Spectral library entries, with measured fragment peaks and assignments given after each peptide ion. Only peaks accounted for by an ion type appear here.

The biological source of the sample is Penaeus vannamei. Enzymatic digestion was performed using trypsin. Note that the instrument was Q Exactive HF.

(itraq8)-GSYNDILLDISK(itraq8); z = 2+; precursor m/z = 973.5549
136.076,"0.68" = Imm-Y
362.227,"0.42" = b1
449.260,"0.25" = b2
451.313,"0.96" = y1
538.344,"0.51" = y2
651.428,"0.47" = y3
726.371,"0.21" = b4
766.459,"0.33" = y4
841.393,"1.00" = b5
954.480,"0.50" = b6
1067.561,"0.48" = b7
1180.648,"0.20" = b8
1295.676,"0.42" = b9
Estimated confidence: confident

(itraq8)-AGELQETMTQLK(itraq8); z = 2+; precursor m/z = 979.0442
376.246,"0.87" = b1
433.266,"0.20" = b2
451.315,"1.00" = y1
562.311,"0.59" = b3
564.402,"0.27" = y2
675.398,"0.34" = b4
803.455,"0.34" = b5
932.496,"0.32" = b6
1025.592,"0.14" = y6
1033.543,"0.19" = b7
1164.576,"0.16" = b8
1393.695,"0.14" = b10
Estimated confidence: confident

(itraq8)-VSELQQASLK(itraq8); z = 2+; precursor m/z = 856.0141
404.279,"0.99" = b1
451.316,"1.00" = y1
491.313,"0.16" = b2
620.351,"0.38" = b3
651.438,"0.23" = y3
722.473,"0.20" = y4
733.440,"0.28" = b4
861.504,"0.29" = b5
989.559,"0.25" = b6
1060.599,"0.18" = b7
1307.749,"0.28" = y9
Estimated confidence: confident

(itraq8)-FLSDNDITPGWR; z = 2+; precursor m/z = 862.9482
159.090,"0.49" = Imm-W
175.119,"0.78" = y1
498.244,"0.75" = y4-NH3
515.271,"0.89" = y4
565.360,"0.48" = b2
616.320,"0.35" = y5
634.386,"0.88" = b3-H2O
729.403,"1.00" = y6
958.473,"0.67" = y8
996.492,"0.42" = b6
1160.536,"0.51" = y10
1273.616,"0.71" = y11
Estimated confidence: confident